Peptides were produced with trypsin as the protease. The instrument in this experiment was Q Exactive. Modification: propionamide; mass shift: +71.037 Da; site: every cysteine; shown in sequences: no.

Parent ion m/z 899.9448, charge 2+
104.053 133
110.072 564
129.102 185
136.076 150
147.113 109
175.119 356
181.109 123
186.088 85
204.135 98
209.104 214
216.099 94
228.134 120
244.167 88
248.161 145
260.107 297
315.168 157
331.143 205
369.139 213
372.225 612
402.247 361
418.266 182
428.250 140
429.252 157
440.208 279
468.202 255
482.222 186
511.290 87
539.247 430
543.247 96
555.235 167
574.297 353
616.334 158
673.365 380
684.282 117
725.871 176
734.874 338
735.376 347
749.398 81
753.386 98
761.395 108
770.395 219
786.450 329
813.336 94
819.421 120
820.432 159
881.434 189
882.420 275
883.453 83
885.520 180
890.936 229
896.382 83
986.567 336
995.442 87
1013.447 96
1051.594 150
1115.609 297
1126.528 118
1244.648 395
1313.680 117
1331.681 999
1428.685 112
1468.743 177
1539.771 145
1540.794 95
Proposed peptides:
  MQAHSEETVIVGDNLR (99%)
Mods: none | Molecular formula: C74H123N23O27S | Error: +3.9 ppm | Bond coverage: 12 of 15 | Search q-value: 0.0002 | Order not fixed by the main ion series: M1-Q2, G12-D13, N14-L15
Peak annotations: 175.119: y1, 402.247: y3, 574.297: y5, 673.365: y6, 786.450: y7, 885.520: y8, 986.567: y9, 1115.609: y10, 1244.648: y11, 1331.681: y12, 1468.743: y13, 734.874: y13++, 1539.771: y14, 770.395: y14++, 260.107: b2, 331.143: b3, 468.202: b4, 555.235: b5, 684.282: b6, 1013.447: b9, 1126.528: b10, 1313.680: y12-H2O, 725.871: y13-H2O++, 761.395: y14-H2O++, 440.208: a4, 890.936: precursor-H2O++, 181.109: AH-CO internal, 209.104: AH internal, 228.134: NL internal, 104.053: immonium M, 110.072: immonium H, 735.376: y13++ iso1